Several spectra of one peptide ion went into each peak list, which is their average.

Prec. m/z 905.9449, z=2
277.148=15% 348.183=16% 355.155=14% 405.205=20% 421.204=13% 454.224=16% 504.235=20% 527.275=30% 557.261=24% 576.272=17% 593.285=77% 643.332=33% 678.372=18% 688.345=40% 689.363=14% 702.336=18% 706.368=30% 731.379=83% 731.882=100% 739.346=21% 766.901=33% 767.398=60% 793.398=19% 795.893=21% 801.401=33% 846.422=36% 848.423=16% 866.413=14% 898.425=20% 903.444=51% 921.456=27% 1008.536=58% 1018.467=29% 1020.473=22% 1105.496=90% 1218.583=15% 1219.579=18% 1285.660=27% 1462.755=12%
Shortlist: {"GYISTAISDGPGC(+57.02)LMLR": "99%"}
Mods: carbamidomethylation on C13 | Elemental formula: C77H127N21O25S2 | Monoisotopic mass: 1809.8753 Da | Intensity explained: 38% | Bond coverage: 8 of 16 | Order not shown by the fragments: G1-Y2, T5-A6, P11-R17
Ion assignments:
277.148=15%[?] 348.183=16%[?] 355.155=14%[?] 405.205=20%[?] 421.204=13%[b4] 454.224=16%[?] 504.235=20%[b5-18] 527.275=30%[?] 557.261=24%[?] 576.272=17%[?] 593.285=77%[b6] 643.332=33%[?] 678.372=18%[a7] 688.345=40%[?] 689.363=14%[?] 702.336=18%[?] 706.368=30%[b7] 731.379=83%[?] 731.882=100%[?] 739.346=21%[y14^2] 766.901=33%[?] 767.398=60%[?] 793.398=19%[b8] 795.893=21%[y15^2] 801.401=33%[?] 846.422=36%[y7] 848.423=16%[?] 866.413=14%[?] 898.425=20%[?] 903.444=51%[y8] 921.456=27%[?] 1008.536=58%[?] 1018.467=29%[y9] 1020.473=22%[?] 1105.496=90%[y10] 1218.583=15%[y11] 1219.579=18%[y11 13C] 1285.660=27%[?] 1462.755=12%[?]

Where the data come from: Sample organism: Zea mays. Which fragmentation method? CID.